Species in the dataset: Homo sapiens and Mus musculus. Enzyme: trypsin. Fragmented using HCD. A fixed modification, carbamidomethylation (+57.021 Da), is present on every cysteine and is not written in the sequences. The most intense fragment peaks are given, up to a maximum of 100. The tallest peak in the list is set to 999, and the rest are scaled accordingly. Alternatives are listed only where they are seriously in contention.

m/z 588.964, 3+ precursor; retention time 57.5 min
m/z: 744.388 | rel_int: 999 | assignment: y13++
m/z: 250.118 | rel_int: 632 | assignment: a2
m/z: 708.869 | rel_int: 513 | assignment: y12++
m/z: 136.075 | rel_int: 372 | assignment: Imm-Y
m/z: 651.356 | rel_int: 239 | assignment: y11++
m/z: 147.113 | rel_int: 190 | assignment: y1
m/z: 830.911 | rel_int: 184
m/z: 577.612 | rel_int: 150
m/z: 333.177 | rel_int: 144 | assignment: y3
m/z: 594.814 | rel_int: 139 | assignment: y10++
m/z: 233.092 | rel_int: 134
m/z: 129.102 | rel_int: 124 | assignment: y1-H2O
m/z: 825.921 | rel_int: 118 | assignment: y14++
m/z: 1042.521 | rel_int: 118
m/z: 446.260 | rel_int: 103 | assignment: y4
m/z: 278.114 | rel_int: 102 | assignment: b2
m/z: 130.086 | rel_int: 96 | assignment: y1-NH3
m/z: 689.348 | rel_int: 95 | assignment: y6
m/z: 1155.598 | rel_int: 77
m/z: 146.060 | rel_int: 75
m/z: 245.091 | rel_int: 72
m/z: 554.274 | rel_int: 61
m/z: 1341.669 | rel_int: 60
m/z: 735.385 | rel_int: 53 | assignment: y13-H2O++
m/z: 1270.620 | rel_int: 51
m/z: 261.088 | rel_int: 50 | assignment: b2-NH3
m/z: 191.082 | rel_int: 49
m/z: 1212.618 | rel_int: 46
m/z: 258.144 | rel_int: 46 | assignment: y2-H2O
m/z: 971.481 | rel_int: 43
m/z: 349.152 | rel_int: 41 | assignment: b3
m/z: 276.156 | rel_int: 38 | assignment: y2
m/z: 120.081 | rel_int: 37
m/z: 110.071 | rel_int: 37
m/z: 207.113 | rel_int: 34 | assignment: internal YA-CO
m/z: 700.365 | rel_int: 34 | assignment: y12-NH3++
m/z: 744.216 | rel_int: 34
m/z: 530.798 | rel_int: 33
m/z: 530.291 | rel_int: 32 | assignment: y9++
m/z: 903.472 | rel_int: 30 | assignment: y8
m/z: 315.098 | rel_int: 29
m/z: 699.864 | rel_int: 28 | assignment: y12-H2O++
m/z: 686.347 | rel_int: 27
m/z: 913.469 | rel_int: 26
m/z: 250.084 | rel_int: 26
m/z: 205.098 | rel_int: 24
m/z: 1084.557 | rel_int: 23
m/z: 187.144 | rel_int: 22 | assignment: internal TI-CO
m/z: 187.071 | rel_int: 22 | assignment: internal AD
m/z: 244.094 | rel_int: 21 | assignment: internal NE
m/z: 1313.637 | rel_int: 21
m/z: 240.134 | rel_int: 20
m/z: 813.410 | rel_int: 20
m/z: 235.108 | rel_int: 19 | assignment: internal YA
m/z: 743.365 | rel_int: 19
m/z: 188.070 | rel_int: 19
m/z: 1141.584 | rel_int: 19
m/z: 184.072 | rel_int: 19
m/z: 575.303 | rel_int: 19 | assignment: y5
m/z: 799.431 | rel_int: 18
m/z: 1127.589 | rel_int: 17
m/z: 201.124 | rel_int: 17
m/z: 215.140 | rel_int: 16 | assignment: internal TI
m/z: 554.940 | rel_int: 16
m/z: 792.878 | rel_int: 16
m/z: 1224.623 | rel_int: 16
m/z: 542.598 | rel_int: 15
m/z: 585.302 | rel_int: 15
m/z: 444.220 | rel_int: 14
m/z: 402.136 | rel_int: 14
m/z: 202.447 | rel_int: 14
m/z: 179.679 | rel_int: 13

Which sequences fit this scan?
NYADIERTINELGEK
Assignment confidence: confident
Other candidates: none close

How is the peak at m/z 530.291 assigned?
The m/z 530.291 peak is y9++, meaning the last 9 residues (RTINELGEK), charge 2+.